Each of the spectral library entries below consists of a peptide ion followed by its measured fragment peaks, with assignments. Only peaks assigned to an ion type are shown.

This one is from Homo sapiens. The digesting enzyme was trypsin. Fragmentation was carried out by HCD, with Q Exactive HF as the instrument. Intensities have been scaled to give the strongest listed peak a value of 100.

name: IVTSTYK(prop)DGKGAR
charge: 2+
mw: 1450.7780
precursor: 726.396
mz: [1239.634, 185.165, 620.321, 213.160, 787.436, 950.505, 488.296, 175.119, 1138.593, 603.320, 1051.551, 669.856, 569.799, 314.209, 303.179, 526.281, 475.761, 383.229, 1221.623, 517.777, 560.792, 201.124, 484.277, 171.077, 189.087, 517.272, 660.857, 611.813]
intensity: [100, 94, 82, 58, 48, 42, 41, 40, 39, 34, 32, 24, 23, 16, 15, 14, 12, 9, 7, 7, 6, 6, 6, 6, 6, 6, 5, 5]
label: ["y11", "a2", "y11^2", "b2", "y7", "y8", "y5", "y1", "y10", "y6", "y9", "y12^2", "y10^2", "b3", "y3", "y9^2", "y8^2", "b4-18", "y11-18", "y9-18^2 M+1", "y10-18^2", "VT internal", "b5-18", "TS-18 internal", "TS internal", "y9-18^2", "y12-18^2", "y11-17^2"]
Posterior probability: 90%

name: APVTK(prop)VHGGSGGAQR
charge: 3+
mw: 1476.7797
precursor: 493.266
mz: [605.818, 655.354, 689.334, 826.393, 469.589, 169.133, 413.699, 141.102, 169.098, 925.462, 555.295, 175.119, 385.246, 286.177, 110.072, 197.129, 703.887, 463.236, 367.234, 632.313, 596.809, 522.306, 646.852, 374.216, 482.297, 646.352, 129.067, 268.166, 488.263]
intensity: [100, 73, 69, 52, 49, 42, 36, 33, 28, 24, 23, 20, 17, 17, 16, 15, 14, 14, 12, 10, 8, 8, 7, 7, 7, 6, 5, 5, 5]
label: ["y12^2", "y13^2", "y8", "y9", "y14^3", "PV-28 internal", "y9^2", "a2", "b2", "y10", "y11^2", "y1", "VTK(prop) internal", "TK(prop) internal", "imm H", "PV internal", "y14^2", "y10^2", "VTK(prop)-18 internal", "y7", "y12-18^2", "TK(prop)VH internal", "y13-18^2 M+1", "y3", "PVTK(prop) internal", "y13-18^2", "GA internal", "b3", "y5"]
Posterior probability: 90%